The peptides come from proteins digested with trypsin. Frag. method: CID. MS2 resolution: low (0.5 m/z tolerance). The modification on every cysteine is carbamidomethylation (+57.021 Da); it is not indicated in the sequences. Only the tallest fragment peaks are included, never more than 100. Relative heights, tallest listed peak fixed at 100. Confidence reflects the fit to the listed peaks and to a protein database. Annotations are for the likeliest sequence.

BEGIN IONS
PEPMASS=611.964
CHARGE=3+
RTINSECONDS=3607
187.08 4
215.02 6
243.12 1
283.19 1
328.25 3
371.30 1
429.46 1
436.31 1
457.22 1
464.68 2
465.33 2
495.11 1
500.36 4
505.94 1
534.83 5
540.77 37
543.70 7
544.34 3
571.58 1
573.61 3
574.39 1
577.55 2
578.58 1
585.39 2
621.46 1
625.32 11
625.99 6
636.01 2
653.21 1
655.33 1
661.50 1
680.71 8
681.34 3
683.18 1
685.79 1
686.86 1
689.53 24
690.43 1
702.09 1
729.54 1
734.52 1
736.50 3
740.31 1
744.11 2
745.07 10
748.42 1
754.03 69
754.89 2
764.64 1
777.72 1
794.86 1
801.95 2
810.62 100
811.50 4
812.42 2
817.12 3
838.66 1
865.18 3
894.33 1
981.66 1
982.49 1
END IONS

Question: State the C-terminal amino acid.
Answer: R, that is, arginine.

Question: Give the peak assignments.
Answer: a(2) (187.08) | b(2) (215.02) | b(3) (328.25) | y(8)(2+) (464.68) | y(9)(2+) (500.36) | y(14)(3+) (540.77) | y(10)(2+) (543.70) | y(11)(2+) (625.32) | y(12)(2+) (689.53) | y(13)-H2O(2+) (745.07) | y(13)(2+) (754.03) | y(14)(2+) (810.62)

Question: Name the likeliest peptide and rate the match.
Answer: {"DVIEQYSAGHLDMLSR": "99%"}

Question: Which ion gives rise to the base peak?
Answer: The ion observed at m/z 810.62 is y(14)(2+). It represents the last 14 residues (IEQYSAGHLDMLSR), charge 2+.

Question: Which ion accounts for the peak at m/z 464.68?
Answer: You are looking at y(8)(2+) at m/z 464.68, which corresponds to the last 8 residues (GHLDMLSR), charge 2+.